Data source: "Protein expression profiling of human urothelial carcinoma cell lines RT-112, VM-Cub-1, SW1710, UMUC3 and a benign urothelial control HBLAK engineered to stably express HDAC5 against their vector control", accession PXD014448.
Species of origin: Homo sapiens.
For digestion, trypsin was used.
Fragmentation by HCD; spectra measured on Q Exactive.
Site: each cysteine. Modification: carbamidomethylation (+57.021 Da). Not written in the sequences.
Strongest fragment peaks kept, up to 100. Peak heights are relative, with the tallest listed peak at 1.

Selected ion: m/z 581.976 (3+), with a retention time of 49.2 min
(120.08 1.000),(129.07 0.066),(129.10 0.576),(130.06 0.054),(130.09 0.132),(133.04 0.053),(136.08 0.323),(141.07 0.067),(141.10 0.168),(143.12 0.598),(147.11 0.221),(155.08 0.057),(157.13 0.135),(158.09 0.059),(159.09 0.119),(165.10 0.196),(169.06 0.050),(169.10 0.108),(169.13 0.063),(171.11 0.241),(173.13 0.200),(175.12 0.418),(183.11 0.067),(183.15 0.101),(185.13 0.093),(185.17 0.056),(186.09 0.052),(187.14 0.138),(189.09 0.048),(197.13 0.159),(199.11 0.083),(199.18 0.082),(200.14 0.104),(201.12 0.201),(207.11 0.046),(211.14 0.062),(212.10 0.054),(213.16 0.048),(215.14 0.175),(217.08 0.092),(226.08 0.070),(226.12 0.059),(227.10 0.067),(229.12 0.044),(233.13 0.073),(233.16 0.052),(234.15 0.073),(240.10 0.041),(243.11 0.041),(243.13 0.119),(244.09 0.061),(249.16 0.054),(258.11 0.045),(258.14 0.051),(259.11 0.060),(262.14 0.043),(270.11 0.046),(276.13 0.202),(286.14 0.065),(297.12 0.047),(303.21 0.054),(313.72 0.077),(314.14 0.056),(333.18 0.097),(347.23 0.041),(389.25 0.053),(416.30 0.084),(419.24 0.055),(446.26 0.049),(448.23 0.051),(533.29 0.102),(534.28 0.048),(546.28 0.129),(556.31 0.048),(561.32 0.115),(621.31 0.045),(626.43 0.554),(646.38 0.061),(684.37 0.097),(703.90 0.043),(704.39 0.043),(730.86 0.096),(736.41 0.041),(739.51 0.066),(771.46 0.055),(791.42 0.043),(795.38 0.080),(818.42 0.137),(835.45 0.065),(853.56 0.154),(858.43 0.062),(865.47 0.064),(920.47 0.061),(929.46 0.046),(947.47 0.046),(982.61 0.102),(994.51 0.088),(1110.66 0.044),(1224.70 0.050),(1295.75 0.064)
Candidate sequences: {"AKLDGAQLEGDLSLADK": 0.90}
Molecular formula: C74H126N20O28
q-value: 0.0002
Taxon: Homo sapiens
Observed mass: 1742.906 Da
Order taken from the database: A1-K2, L3-A6, G10-D11
Annotated peaks:
129.10	y1-H2O
130.09	y1-NH3
147.11	y1
183.11	b2-NH3
200.14	b2
258.14	y5-H2O^2
262.14	y2
333.18	y3
446.26	y4
533.29	y5
556.31	b6
646.38	y6
684.37	b7
818.42	y8
929.46	y9-H2O
947.47	y9
Another precursor seems to contribute: AVFQANQENLPILKR/3 at m/z 581.00, with b2 171.11, y1 175.12, y2 303.21, y3 416.30, y5 626.43, y6 739.51, y7 853.56, y8 982.61, y9 1110.66, y10 1224.70, y11 1295.75